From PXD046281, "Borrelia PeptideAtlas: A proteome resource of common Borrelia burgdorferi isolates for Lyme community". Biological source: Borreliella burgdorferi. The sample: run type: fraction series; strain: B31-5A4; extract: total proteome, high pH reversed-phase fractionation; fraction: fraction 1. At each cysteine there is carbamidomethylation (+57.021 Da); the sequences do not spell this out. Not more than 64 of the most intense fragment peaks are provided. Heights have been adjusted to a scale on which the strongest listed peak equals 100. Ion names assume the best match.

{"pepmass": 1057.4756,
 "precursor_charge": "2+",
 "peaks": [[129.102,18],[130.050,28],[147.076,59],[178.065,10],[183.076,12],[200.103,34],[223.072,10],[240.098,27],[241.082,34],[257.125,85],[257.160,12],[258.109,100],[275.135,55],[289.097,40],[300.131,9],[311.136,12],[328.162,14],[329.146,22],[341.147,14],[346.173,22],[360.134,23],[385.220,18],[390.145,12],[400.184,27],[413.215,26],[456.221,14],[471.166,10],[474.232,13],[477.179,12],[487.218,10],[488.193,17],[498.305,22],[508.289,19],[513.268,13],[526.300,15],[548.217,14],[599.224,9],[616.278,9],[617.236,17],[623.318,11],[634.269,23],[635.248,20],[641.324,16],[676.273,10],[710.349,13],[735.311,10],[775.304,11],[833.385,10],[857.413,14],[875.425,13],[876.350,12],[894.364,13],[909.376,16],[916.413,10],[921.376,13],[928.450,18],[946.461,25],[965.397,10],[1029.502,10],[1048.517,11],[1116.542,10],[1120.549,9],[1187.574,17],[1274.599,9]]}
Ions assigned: y(1) +Q = 147.076; y(2) +Q = 275.135; y(3) +A = 346.173; y(4) +Q = 474.232; y(5) +C = 634.269; y(6) +T = 735.311; y(8) +SS = 909.376; b(6) = 413.215; b(7) +I = 526.300; b(8) +D = 641.324; b(10) +SF = 875.425; b(11) +A = 946.461; y(1)-NH3 = 130.050; y(2)-H2O = 257.125; y(2)-NH3 = 258.109; y(3)-H2O = 328.162; y(3)-NH3 = 329.146; y(4)-H2O = 456.221; y(5)-NH3 = 617.236; b(7)-H2O = 508.289; b(8)-H2O = 623.318; b(9)-H2O = 710.349; b(10)-H2O = 857.413; b(11)-H2O = 928.450; b(12)-H2O = 1029.502; b(13)-H2O = 1116.542; b(14)-H2O = 1187.574; b(15)-H2O = 1274.599; a(6) = 385.220; a(7) = 498.305; internal QA = 200.103; internal CQ = 289.097; internal CQA = 360.134; internal TCQ = 390.145; internal STCQ = 477.179; internal CQAQ = 488.193
Suggested sequence: GALGGGIDSFATSASSTCQAQQ
Assignment confidence: 99%
Monoisotopic mass: 2112.9382 Da | Mass error: -0.7 ppm | Cleavages seen: 12 of 21 | Observed mass: 2112.937 Da | Order not fixed by the main ion series: G1-G6, S9-F10, T12-A14